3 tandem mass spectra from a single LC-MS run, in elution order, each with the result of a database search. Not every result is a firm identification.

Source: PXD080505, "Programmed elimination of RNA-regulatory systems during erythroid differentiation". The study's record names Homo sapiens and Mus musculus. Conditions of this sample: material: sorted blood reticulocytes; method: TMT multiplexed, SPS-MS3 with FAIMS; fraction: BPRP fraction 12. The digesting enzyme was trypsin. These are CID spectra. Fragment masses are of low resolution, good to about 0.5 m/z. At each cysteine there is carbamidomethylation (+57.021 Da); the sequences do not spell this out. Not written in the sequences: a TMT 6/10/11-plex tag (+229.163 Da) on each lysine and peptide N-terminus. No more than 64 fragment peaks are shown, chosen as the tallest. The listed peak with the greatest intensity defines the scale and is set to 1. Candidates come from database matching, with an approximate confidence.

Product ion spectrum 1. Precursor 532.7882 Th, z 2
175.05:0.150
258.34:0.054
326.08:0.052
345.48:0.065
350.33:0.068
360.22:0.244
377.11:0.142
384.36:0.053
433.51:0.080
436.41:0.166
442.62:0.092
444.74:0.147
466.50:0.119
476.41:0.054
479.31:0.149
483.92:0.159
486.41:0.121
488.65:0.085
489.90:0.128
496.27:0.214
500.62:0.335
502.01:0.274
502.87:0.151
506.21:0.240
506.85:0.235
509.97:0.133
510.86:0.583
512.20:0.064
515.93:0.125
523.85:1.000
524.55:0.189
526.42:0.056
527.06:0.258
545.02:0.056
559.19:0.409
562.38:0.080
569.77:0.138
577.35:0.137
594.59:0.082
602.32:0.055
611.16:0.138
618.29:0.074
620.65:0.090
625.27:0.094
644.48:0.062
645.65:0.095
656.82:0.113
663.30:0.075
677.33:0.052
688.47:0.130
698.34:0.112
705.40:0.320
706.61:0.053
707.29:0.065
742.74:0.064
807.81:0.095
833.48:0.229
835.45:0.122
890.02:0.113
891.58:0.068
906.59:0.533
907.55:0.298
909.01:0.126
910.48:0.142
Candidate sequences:
1. FEAQQGR - 0.75
2. something else - 0.25
Measured neutral mass: 1063.562 Da
Explained peaks:
175.05,y1
360.22,y3
377.11,b1
506.21,b2
523.85,prec-H2O++
559.19,y5
577.35,b3
677.33,a4
705.40,b4
833.48,b5

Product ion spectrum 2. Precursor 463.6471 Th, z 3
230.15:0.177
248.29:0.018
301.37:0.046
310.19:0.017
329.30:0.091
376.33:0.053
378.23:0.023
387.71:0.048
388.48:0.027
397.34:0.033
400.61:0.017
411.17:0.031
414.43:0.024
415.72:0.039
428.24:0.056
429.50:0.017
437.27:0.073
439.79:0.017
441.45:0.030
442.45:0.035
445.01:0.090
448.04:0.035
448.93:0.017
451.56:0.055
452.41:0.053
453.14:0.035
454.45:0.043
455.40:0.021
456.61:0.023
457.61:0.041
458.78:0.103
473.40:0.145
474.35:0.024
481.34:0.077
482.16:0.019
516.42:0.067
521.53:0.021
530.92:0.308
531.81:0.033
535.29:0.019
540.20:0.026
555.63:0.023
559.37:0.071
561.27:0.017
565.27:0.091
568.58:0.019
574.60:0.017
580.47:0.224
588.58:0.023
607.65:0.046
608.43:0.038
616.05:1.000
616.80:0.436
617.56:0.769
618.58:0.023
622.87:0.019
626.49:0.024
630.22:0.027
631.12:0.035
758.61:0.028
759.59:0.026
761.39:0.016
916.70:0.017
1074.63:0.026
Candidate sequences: unidentified
Measured neutral mass: 1387.919 Da

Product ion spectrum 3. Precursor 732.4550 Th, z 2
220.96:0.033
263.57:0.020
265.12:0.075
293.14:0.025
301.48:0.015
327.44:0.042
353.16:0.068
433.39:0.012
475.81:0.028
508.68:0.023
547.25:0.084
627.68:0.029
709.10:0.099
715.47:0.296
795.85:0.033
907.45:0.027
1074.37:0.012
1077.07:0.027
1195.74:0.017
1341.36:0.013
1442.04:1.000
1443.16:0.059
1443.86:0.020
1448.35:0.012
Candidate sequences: unassigned
Measured neutral mass: 1462.895 Da